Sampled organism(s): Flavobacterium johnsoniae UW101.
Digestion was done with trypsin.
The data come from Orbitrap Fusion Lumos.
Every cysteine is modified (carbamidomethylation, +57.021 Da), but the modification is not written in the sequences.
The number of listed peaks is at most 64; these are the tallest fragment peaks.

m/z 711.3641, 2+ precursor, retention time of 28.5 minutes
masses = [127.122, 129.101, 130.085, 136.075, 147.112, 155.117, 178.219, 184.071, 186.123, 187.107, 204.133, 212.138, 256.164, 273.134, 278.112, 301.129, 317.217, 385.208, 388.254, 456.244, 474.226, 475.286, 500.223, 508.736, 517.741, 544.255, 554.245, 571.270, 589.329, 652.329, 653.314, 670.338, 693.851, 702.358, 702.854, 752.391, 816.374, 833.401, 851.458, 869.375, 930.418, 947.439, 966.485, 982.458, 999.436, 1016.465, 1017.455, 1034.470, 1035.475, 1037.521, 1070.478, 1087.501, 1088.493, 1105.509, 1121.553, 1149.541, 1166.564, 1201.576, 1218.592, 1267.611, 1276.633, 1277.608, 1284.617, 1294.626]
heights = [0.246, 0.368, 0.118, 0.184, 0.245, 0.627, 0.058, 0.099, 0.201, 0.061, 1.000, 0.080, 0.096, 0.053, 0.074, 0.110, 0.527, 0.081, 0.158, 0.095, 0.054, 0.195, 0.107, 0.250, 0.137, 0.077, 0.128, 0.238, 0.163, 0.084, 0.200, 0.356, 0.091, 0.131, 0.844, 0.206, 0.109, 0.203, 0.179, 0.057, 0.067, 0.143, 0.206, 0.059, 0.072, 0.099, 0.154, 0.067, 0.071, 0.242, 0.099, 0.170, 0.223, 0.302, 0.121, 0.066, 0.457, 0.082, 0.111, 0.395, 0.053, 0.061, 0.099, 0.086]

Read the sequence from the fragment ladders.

The precursor, m/z 711.3641 with charge state 2+, has neutral mass 1420.714 Da.

y series (read from the C-terminus; start 19.018, water plus a proton):
y1 147.112: +128.094 = K
y2 204.133: +57.021 = G
y3 317.217: +113.084 = L/I
y4 388.254: +71.037 = A
y5 475.286: +87.032 = S
y6 589.329: +114.043 = N
y7 752.391: +163.062 = Y
y8 851.458: +99.067 = V
y9 966.485: +115.027 = D
y10 1037.521: +71.036 = A
y11 1166.564: +129.043 = E
y12 1267.611: +101.047 = T
Subtracting the last y ion from MH+: 154.11 = K with the terminal +26.02

Start at 1.007 (a proton) and follow the b series from the N-terminus:
b1 155.117: +154.110 = K with the terminal +26.02
b2 256.164: +101.047 = T
b3 385.208: +129.044 = E
b4 456.244: +71.036 = A
b5 571.270: +115.026 = D
b6 670.338: +99.068 = V
b7 833.401: +163.063 = Y
b8 947.439: +114.038 = N
b9 1034.470: +87.031 = S
b10 1105.509: +71.039 = A
b11 1218.592: +113.083 = L/I
Step from the last b ion to MH+ less water: 185.12 = a gap, perhaps G + K

The peptide assignment is (+26)-KTEADVYNSALGK, for which the calculated mass is 1420.720 Da. Telling L from I takes more than these masses.

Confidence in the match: 90%
Annotated peaks: 147.112 -> y1, 204.133 -> y2, 317.217 -> y3, 388.254 -> y4, 475.286 -> y5, 589.329 -> y6, 752.391 -> y7, 851.458 -> y8, 966.485 -> y9, 1037.521 -> y10, 1166.564 -> y11, 1267.611 -> y12, 155.117 -> b1, 256.164 -> b2, 385.208 -> b3, 456.244 -> b4, 571.270 -> b5, 670.338 -> b6, 833.401 -> b7, 947.439 -> b8, 474.226 -> b8(2+), 1034.470 -> b9, 517.741 -> b9(2+), 1105.509 -> b10, 1218.592 -> b11, 129.101 -> y1-H2O, 130.085 -> y1-NH3, 186.123 -> y2-H2O, 187.107 -> y2-NH3, 1149.541 -> y11-NH3, 554.245 -> b5-NH3, 652.329 -> b6-H2O, 653.314 -> b6-NH3, 816.374 -> b7-NH3, 930.418 -> b8-NH3, 1016.465 -> b9-H2O, 1017.455 -> b9-NH3, 508.736 -> b9-H2O(2+), 1087.501 -> b10-H2O, 1088.493 -> b10-NH3, 544.255 -> b10-H2O(2+), 1201.576 -> b11-NH3, 127.122 -> a1, 702.358 -> p-H2O(2+), 702.854 -> p-NH3(2+), 278.112 -> int(YN), 136.075 -> immonium Y, 1035.475 -> b9+i